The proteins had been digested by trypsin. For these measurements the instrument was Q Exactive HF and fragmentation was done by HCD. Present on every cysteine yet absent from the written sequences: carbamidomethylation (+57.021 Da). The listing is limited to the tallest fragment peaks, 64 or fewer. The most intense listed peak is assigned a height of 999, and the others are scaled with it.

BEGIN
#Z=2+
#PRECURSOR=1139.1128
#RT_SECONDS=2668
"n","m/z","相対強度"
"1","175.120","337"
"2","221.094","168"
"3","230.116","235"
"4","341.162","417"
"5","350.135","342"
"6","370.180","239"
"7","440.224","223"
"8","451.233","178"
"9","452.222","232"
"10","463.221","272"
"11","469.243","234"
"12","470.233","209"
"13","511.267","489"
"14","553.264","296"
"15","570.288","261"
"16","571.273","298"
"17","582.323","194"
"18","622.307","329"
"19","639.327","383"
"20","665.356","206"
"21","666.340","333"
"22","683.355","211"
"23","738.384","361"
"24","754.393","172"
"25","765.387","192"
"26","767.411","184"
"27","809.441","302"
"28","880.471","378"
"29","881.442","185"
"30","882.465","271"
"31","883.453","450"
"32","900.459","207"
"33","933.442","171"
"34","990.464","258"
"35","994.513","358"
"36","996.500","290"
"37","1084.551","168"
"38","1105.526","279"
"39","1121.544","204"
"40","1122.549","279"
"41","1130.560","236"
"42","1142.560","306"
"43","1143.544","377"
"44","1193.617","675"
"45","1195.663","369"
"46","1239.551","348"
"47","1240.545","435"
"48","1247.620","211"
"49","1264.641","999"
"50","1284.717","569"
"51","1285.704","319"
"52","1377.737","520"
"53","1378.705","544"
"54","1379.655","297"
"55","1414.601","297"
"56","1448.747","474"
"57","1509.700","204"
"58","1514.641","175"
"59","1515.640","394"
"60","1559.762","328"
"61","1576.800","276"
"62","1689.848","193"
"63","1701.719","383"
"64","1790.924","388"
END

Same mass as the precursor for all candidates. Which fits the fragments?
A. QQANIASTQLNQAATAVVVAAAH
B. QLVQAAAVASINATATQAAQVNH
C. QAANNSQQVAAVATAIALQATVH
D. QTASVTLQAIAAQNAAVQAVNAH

The answer is D, QTASVTLQAIAAQNAAVQAVNAH. b and y ions matched: 0 for A, 1 for B, 0 for C and 16 for D.

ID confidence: confident
Peak labels: 341.162: y3, 440.224: y4, 511.267: y5, 639.327: y6, 738.384: y7, 809.441: y8, 880.471: y9, 994.513: y10, 1122.549: y11, 1193.617: y12, 1264.641: y13, 1377.737: y14, 1448.747: y15, 1576.800: y16, 1790.924: y18, 230.116: b2, 622.307: y6-NH3, 1105.526: y11-NH3, 553.264: y11-NH3++, 1247.620: y13-NH3, 1559.762: y16-NH3, 370.180: b4-H2O, 469.243: b5-H2O, 470.233: b5-NH3, 570.288: b6-H2O, 571.273: b6-NH3, 882.465: b9-H2O, 883.453: b9-NH3